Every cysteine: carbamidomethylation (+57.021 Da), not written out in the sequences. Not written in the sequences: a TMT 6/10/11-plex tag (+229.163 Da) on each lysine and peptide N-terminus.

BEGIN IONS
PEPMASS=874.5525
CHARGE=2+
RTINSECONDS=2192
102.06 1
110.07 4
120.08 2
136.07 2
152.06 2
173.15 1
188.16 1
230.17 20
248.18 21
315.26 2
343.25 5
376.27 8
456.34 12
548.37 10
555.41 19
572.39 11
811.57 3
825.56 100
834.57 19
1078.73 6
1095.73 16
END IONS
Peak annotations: 230.17 -> cleaved tag, 315.26 -> a1, 343.25 -> b1, 376.27 -> y1, 456.34 -> b2, 548.37 -> y6-H3PO4(2+), 555.41 -> b3, 572.39 -> y3, 825.56 -> precursor-H3PO4(2+), 1078.73 -> b6-H3PO4, 1095.73 -> y6-H3PO4
Potential peptides:
1) ILVPKS[+79.9663]PVK | near certain, 99%
Chemical formula: C71[13C]12H146N14[15N]3O20P
Precursor error: -4.4 ppm
Matched intensity: 78%
Residues the ladder does not order: P4-S6, P7-V8

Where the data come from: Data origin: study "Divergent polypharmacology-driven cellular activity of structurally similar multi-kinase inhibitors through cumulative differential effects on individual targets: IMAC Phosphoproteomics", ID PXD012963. The material is from Homo sapiens. Sample details: strain: NCI-H1155; material: cells; health: lung cancer cell line; dose: 1 µM; time: 3 h; extract: IMAC phosphopeptide enrichment; tmt channels: DMSO vehicle, foretinib, cabozantinib (duplicates each). The protease used was trypsin. Measured on Q Exactive.